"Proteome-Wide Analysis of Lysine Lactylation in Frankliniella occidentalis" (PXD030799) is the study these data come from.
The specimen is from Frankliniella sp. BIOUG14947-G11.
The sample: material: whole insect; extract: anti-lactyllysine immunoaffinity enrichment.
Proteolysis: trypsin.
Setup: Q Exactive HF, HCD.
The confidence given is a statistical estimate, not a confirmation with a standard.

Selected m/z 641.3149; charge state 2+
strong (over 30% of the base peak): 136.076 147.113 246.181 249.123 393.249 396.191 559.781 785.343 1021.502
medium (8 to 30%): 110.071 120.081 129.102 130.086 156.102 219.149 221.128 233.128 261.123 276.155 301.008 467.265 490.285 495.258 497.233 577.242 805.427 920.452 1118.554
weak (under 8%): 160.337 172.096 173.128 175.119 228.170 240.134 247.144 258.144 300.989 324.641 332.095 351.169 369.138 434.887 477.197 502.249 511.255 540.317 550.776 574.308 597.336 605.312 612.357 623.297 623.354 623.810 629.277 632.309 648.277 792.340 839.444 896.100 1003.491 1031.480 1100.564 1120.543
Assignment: YPTDK(lac)DTLEK
Conf.: fairly confident
Alternative assignments: none in contention
Modifications: lactylation on K5
Elemental formula: C56H88N12O22
Theoretical neutral mass: 1280.6136 Da
Mass error: +1.3 ppm
Bonds covered: 8 of 9
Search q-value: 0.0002
From protein: Antichymotrypsin-2 isoform X1 (LOC113206353, A0A6J1SAF8)
Neutral mass: 1280.615 Da
Stretches of unproven order: T7-L8
Labelled peaks: 559.781: y9(2+), 1021.502: y8, 147.113: y1, 136.076: Y immonium, 129.102: y1-18, 920.452: y7, 130.086: y1-17, 233.128: a2, 490.285: y4, 805.427: y6, 1118.554: y9, 261.123: b2, 276.155: y2, 605.312: y5, 629.277: internal PTDK(lac)D, 258.144: y2-18, 792.340: b6, 632.309: precursor-18(2+), 502.249: y8-18(2+), 550.776: y9-18(2+), 511.255: y8(2+), 1003.491: y8-18, 477.197: b4